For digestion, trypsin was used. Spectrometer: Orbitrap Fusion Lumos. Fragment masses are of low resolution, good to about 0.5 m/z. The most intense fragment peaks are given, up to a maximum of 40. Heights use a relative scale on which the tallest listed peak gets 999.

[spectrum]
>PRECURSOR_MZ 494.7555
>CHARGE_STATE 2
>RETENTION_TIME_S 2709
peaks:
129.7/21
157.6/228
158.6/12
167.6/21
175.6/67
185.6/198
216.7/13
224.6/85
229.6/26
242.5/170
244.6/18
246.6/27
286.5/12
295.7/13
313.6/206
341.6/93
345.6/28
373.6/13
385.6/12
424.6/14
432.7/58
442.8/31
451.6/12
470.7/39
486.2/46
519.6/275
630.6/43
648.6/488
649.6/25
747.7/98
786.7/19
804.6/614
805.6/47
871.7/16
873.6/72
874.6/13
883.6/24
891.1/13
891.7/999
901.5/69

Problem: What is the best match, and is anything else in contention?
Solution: PSGVESSVAR
Estimated confidence: very strong, 99%

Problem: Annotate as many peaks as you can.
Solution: 175.6 y1 +R, 246.6 y2 +A, 345.6 y3 +V, 432.7 y4 +S, 519.6 y5 +S, 648.6 y6 +E, 747.7 y7 +V, 804.6 y8 +G, 891.7 y9 +S, 185.6 b2 +PS, 242.5 b3 +G, 341.6 b4 +V, 470.7 b5 +E, 229.6 y2-NH3, 630.6 y6-H2O, 224.6 b3-H2O, 313.6 a4, 157.6 a2 or y1-H2O, 486.2 prec-H2O++, 649.6 y6 isotope, 805.6 y8 isotope